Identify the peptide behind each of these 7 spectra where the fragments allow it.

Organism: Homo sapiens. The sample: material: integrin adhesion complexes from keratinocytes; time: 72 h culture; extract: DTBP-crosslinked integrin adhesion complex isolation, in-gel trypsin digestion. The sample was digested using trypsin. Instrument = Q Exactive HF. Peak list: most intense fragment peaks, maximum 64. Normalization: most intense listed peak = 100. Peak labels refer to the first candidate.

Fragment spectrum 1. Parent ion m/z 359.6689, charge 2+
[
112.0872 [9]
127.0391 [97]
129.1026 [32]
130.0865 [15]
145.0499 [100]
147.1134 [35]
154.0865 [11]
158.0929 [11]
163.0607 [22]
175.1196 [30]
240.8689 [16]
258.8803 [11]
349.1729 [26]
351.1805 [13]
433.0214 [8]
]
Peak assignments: nothing assigned
Peptide call: unidentified

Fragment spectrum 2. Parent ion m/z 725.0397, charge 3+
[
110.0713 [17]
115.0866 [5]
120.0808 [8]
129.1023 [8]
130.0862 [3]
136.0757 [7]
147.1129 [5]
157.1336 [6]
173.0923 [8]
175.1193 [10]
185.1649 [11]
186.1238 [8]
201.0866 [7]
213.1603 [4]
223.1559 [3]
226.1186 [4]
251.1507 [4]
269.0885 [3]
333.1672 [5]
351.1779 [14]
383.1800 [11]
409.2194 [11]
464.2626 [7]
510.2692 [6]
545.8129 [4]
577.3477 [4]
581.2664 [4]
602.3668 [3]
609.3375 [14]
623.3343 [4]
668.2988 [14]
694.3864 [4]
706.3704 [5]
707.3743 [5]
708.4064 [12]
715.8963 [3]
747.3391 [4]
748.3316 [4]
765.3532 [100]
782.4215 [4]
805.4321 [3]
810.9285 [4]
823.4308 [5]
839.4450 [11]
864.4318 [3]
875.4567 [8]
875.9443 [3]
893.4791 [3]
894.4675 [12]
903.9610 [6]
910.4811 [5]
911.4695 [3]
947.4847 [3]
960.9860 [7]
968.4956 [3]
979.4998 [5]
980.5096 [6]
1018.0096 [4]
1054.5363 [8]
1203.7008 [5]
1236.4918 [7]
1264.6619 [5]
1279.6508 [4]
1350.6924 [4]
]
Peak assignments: nothing assigned
Peptide call: no peptide assigned

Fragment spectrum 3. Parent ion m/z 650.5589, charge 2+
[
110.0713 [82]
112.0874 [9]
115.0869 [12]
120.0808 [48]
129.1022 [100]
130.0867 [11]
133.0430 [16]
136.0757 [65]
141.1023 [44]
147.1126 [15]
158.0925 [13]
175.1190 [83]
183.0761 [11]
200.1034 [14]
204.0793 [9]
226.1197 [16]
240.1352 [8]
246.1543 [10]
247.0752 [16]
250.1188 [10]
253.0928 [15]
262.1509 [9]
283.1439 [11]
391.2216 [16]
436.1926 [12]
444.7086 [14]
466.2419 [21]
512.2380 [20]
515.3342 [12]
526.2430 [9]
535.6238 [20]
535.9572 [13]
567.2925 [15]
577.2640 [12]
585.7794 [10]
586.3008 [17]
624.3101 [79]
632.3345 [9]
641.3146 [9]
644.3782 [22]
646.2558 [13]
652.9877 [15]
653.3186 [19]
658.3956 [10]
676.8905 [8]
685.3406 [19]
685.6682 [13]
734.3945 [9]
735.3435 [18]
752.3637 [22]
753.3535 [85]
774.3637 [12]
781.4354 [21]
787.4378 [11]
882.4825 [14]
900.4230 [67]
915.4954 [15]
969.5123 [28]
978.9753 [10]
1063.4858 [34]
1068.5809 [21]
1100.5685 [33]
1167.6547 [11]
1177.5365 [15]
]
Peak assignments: nothing assigned
Peptide call: no reliable match

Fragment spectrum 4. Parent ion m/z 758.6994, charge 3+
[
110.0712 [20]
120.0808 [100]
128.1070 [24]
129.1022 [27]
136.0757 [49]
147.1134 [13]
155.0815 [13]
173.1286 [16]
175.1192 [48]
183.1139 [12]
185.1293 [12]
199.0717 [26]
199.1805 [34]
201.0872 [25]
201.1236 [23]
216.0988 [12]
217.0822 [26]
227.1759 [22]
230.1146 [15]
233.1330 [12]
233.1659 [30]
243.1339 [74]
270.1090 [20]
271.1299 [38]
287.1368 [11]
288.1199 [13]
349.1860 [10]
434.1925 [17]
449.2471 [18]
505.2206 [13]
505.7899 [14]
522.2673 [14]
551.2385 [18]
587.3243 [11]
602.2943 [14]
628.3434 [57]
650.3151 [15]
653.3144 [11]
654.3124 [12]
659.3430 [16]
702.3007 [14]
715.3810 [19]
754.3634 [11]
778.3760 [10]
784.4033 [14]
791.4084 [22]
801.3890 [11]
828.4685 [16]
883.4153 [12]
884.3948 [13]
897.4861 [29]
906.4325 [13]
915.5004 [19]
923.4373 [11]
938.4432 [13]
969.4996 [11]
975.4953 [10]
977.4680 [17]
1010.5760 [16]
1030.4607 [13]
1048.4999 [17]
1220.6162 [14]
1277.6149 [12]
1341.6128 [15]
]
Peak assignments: nothing assigned
Peptide call: unassigned

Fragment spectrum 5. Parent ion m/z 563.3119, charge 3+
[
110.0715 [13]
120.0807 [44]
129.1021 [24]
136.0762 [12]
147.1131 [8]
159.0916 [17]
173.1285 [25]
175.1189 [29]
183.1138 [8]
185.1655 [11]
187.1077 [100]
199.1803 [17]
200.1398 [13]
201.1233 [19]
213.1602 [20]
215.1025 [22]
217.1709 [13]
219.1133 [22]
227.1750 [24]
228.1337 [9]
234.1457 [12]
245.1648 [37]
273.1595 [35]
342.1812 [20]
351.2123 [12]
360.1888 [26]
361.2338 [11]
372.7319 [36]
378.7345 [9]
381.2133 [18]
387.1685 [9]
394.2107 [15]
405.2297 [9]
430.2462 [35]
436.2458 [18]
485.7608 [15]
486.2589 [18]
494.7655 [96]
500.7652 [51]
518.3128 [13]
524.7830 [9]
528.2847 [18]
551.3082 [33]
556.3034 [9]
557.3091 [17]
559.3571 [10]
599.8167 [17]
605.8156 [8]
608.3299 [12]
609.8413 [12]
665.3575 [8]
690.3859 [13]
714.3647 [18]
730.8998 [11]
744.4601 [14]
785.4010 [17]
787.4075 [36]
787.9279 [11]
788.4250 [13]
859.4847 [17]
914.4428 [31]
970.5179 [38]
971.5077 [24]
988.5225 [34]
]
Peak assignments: nothing assigned
Peptide call: no peptide assigned

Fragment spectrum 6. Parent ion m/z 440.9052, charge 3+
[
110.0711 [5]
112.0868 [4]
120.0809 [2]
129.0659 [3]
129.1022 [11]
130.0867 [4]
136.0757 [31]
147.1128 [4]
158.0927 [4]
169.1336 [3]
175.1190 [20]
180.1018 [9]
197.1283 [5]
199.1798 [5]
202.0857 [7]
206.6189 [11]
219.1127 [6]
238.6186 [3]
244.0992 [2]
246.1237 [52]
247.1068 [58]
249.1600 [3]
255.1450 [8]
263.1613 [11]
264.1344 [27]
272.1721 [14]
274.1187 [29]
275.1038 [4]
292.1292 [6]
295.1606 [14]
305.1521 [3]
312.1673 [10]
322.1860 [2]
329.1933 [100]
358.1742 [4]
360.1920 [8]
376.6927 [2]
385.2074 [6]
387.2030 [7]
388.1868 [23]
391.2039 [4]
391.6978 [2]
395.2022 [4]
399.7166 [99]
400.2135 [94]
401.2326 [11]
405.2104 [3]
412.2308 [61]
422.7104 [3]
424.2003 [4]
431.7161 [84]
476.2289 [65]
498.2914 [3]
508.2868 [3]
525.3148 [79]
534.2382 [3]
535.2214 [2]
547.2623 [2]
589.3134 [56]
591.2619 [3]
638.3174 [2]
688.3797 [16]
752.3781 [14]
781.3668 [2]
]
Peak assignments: nothing assigned
Peptide call: no confident match

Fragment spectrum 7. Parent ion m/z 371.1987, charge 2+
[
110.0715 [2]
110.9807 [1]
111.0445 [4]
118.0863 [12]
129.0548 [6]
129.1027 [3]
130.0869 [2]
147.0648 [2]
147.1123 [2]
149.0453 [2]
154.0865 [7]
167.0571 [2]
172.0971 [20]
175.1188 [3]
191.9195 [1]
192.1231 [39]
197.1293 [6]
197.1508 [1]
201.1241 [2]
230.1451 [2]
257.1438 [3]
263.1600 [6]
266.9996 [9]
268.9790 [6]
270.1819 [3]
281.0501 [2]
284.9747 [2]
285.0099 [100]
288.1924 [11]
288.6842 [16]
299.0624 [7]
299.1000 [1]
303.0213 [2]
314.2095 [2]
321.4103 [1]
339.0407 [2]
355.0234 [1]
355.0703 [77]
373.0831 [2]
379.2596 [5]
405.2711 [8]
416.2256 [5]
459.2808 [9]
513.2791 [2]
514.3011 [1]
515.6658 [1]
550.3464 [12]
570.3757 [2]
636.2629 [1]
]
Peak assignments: nothing assigned
Peptide call: no peptide assigned